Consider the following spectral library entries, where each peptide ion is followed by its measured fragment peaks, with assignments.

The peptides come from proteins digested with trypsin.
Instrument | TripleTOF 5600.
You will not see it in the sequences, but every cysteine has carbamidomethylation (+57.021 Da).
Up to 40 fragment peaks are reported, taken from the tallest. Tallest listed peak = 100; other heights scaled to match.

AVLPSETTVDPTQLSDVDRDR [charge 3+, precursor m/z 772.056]
143.120 | 6% [a2]
171.113 | 13% [b2]
175.120 | 4% [y1]
239.176 | 5%
284.196 | 17% [b3]
296.119 | 5%
415.184 | 5% [int. PSET]
446.248 | 7% [y3]
498.220 | 4%
630.319 | 8%
630.343 | 9%
642.314 | 8% [y11-H2O^2+]
660.347 | 4% [y5]
677.659 | 70% [y18^3+]
678.317 | 6%
703.370 | 7%
715.351 | 28% [y19^3+]
757.428 | 5%
758.379 | 5% [y13^2+]
808.899 | 7% [y14^2+]
816.437 | 4%
816.471 | 6%
843.395 | 4%
859.425 | 10% [y15^2+]
859.942 | 7%
923.935 | 9% [y16^2+]
958.471 | 5% [y8-NH3]
967.464 | 13% [y17^2+]
967.952 | 6%
967.981 | 6%
1015.974 | 100% [y18^2+]
1016.022 | 12%
1016.503 | 28%
1072.516 | 6% [y19^2+]
1301.621 | 7%
1301.650 | 57% [y11]
1416.662 | 13% [y12]
1616.739 | 6%
1717.791 | 14%
2012.961 | 6% [y18-H2O]
Match probability: 0.99